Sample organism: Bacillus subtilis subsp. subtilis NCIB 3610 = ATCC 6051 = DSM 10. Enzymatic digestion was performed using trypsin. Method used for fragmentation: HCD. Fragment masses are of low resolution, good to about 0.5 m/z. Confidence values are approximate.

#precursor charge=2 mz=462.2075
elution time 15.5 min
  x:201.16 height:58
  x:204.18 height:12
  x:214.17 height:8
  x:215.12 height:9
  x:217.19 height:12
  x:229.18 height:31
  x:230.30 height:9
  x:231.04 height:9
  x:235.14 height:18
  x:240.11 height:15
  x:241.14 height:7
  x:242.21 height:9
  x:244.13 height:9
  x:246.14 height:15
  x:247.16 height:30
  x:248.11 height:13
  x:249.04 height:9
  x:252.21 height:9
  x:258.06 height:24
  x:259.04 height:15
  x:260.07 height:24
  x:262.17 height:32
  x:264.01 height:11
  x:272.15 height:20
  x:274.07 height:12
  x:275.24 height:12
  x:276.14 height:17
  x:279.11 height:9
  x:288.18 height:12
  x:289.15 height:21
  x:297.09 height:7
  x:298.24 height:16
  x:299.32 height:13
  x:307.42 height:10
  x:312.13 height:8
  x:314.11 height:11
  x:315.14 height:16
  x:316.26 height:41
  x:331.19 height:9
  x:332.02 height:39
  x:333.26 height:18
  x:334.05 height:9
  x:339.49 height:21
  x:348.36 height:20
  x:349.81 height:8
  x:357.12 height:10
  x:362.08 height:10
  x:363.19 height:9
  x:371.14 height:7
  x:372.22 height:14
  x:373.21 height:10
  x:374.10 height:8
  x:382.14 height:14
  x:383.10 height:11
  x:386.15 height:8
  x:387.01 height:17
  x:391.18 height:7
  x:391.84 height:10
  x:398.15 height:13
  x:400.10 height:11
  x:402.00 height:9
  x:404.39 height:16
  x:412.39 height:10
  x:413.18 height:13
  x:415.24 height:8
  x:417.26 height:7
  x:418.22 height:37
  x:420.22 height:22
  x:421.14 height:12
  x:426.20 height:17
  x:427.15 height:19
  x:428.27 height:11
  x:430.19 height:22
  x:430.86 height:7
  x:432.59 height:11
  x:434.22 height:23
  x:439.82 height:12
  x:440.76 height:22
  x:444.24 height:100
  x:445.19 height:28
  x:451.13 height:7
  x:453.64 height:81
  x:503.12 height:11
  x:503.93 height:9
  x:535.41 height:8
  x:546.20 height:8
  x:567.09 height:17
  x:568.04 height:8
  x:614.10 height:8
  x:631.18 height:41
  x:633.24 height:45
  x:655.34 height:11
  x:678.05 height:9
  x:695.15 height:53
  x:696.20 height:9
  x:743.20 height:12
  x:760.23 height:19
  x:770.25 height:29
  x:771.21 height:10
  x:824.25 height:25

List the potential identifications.
VEQM(+15.99)MNR
Posterior probability: 0.90

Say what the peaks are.
201.16: a2, 229.18: b2, 289.15: y2, 357.12: b3, 420.22: y3, 567.09: y4, 568.04: y4+i, 695.15: y5, 696.20: y5+i, 824.25: y6